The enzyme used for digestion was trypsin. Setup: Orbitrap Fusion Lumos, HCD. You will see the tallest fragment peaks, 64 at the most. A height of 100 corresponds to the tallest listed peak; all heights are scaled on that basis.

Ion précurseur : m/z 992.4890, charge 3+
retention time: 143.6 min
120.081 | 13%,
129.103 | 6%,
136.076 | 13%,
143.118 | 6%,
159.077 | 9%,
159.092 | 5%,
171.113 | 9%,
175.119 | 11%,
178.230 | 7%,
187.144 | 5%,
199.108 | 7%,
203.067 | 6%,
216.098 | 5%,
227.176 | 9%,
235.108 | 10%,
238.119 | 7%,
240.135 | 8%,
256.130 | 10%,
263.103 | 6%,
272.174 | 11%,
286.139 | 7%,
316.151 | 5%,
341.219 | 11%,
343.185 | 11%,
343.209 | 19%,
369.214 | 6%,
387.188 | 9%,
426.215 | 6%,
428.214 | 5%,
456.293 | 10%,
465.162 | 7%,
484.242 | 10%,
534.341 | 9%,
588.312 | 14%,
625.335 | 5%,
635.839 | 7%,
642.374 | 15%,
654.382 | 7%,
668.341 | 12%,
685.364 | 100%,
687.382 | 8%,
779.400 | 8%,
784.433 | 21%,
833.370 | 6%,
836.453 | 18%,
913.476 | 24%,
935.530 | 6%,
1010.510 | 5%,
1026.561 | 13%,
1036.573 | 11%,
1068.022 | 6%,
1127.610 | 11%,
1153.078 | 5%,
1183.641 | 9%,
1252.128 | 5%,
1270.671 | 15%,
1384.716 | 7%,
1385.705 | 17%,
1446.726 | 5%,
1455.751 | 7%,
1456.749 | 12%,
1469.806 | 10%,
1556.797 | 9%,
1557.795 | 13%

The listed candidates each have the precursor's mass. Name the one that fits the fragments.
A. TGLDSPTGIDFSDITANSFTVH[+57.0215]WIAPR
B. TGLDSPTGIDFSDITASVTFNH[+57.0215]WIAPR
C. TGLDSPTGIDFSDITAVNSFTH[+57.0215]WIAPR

Option A.

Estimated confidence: 90%
Fragment ions: {"175.119": "y1", "272.174": "y2", "343.209": "y3", "456.293": "y4", "642.374": "y5", "836.453": "y6", "935.530": "y7", "1036.573": "y8", "1183.641": "y9", "1270.671": "y10", "635.839": "y10^2+", "1384.716": "y11", "1455.751": "y12", "1556.797": "y13", "159.077": "b2", "387.188": "b4", "238.119": "int PTG-H2O", "256.130": "int PTG", "286.139": "int GLD", "316.151": "int LDS", "369.214": "int PTGI", "465.162": "int DFSD", "484.242": "int PTGID", "120.081": "F immonium", "159.092": "W immonium", "1456.749": "y12 isotope", "1557.795": "y13 isotope"}